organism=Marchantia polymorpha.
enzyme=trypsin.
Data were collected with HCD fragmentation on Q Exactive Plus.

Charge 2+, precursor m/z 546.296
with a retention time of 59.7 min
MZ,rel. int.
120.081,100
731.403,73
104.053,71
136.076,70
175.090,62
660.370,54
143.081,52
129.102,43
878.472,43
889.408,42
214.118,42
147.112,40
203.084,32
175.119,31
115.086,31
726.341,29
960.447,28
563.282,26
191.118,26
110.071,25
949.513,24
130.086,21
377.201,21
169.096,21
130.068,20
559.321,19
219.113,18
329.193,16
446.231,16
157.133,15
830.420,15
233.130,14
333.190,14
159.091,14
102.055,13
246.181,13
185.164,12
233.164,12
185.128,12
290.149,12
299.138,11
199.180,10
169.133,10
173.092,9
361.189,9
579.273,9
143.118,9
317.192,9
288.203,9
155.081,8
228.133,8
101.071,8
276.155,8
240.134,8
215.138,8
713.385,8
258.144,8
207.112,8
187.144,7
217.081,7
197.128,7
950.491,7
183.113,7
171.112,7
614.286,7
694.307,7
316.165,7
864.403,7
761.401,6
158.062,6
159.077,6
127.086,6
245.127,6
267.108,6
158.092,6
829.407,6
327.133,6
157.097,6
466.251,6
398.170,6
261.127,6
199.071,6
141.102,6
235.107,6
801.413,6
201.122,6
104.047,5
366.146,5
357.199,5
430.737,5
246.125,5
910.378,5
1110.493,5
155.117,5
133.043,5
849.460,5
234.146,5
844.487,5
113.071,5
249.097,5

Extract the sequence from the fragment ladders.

For the precursor at m/z 546.296 in charge state 2+, the neutral mass is 1090.577 Da.

y-ion ladder, read starting at the C-terminus, from H2O plus a proton (19.018):
y1 175.119: +156.101 = R
y3 317.192: +142.073 = perhaps A + A
y4 446.231: +129.039 = E
y5 559.321: +113.090 = L/I
y6 660.370: +101.049 = T
y7 731.403: +71.033 = A
y8 878.472: +147.069 = F
y9 949.513: +71.041 = A
Taking the last y ion from MH+ leaves 142.07 = perhaps A + A

b series, N-terminal residue first, counted from a proton (1.007):
b2 143.081: +142.074 = perhaps A + A
b3 214.118: +71.037 = A
b4 361.189: +147.071 = F

Partial sequence: <gap 142.074>AFATLE<gap 142.073>R. Mass does not tell L from I, so L stands for either.

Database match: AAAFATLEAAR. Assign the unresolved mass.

142.074 = AA (calculated 142.074)
142.073 = AA (calculated 142.074)
Whole peptide: calculated 1090.577 Da, measured 1090.577.

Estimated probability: 99%
Labelled peaks:
175.119 → y1
317.192 → y3
446.231 → y4
559.321 → y5
660.370 → y6
731.403 → y7
878.472 → y8
949.513 → y9
143.081 → b2
214.118 → b3
361.189 → b4
158.092 → y1-NH3
713.385 → y7-H2O
357.199 → y7-H2O^2
430.737 → y8-H2O^2
466.251 → y9-H2O^2
115.086 → a2
333.190 → a4
290.149 → int AAF
102.055 → imm(E)
120.081 → imm(F)
Likely co-fragmented peptide: MAYYWTEK, charge 2, m/z 546.25; its peaks: y1 147.112, b2 203.084, y2 276.155, b3 366.146, y3 377.201, y4 563.282, y5 726.341, y6 889.408, y7 960.447